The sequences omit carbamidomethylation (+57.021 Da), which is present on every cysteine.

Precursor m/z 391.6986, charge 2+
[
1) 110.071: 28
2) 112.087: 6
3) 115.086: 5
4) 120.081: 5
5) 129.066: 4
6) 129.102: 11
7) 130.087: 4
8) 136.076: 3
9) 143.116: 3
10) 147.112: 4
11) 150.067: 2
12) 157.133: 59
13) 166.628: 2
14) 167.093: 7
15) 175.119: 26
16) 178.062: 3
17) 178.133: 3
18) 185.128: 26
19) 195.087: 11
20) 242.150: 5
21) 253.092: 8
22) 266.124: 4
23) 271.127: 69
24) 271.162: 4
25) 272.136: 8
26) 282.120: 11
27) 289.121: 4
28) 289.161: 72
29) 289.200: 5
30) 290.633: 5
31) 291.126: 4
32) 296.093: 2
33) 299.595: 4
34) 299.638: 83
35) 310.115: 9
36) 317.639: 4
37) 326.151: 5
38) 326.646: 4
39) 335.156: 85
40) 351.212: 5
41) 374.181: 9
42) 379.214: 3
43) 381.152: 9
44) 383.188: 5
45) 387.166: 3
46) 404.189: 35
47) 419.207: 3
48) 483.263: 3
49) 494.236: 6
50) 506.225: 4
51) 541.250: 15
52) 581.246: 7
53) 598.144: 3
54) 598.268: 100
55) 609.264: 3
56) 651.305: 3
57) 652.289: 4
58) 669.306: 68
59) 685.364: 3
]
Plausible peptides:
* LAGHDNR: secure, 99%
Modified residues: none
Chemical formula: C31H51N13O11
Monoisotopic mass: 781.3831 Da
Mass error: -0.6 ppm
Backbone bonds with an ion: 6 of 6
Residues the ladder does not order: none
Peak assignments:
H immonium 110.071
R-NH3 immonium 112.087
int. AG 129.066
a2 157.133
int. GH-CO 167.093
y1 175.119
b2 185.128
int. GH 195.087
b3 242.150
int. HD 253.092
int. AGH 266.124
y4^2 271.127
y2-NH3 272.136
y2 289.161
y5-H2O^2 290.633
y5-NH3^2 291.126
y5^2 299.638
int. GHD 310.115
y6-H2O^2 326.151
y6-NH3^2 326.646
y6^2 335.156
int. AGHD 381.152
parent-NH3^2 383.188
y3-NH3 387.166
y3 404.189
b5 494.236
y4 541.250
y5-NH3 581.246
y5 598.268
y6 669.306

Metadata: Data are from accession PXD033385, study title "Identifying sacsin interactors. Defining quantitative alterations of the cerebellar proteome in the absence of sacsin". Organisms in this study: Homo sapiens and Mus musculus. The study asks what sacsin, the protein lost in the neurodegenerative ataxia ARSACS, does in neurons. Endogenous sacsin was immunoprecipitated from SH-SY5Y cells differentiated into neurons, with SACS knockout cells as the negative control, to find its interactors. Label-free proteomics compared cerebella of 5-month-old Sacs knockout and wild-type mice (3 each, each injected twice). Sample details: strain: C57BL/6; material: cerebellum; genotype: Sacs knockout; extract: whole tissue lysate (8 M urea); method: Orbitrap Exploris 480. The proteins were cleaved with trypsin. Fragment ions were generated by HCD.